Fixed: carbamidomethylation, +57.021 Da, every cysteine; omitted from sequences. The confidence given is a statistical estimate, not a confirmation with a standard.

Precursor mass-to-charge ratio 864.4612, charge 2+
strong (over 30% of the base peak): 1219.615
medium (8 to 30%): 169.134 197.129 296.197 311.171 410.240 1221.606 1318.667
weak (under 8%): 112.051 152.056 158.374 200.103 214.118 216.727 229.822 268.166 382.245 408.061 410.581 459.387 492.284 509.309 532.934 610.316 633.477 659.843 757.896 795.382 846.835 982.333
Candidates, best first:
* VNPVVPEVVNQVCFK | probable
Modified residues: only the fixed ones
Calculated mass: 1726.9076 Da
Backbone bonds with an ion: 5 of 14
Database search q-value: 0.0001
Species: Escherichia coli
Residues whose order the peaks leave open: V1-N2, P6-V9, N10-K15
Explained peaks: 795.382 = y6; 1219.615 = y10; 610.316 = y10 2+; 1318.667 = y11 +V; 659.843 = y11 2+; 757.896 = y13 2+ +PV; 214.118 = b2 +VN; 311.171 = b3 +P; 410.240 = b4 +V; 509.309 = b5 +V; 492.284 = b5-NH3; 382.245 = a4; 169.134 = PV-CO internal; 197.129 = PV internal; 296.197 = PVV internal

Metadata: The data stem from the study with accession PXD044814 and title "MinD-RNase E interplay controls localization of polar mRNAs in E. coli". The material is from Escherichia coli. Conditions of this sample: strain: chi1488 (minicell-producing); material: minicells (cell poles); extract: anti-GFP pull-down of MS2-GFP-bound RNA, on-bead tryptic digest. Digestion enzyme: trypsin. The instrument in this experiment was Q Exactive Plus. Charge deconvolution was applied to those fragments whose charge was readable.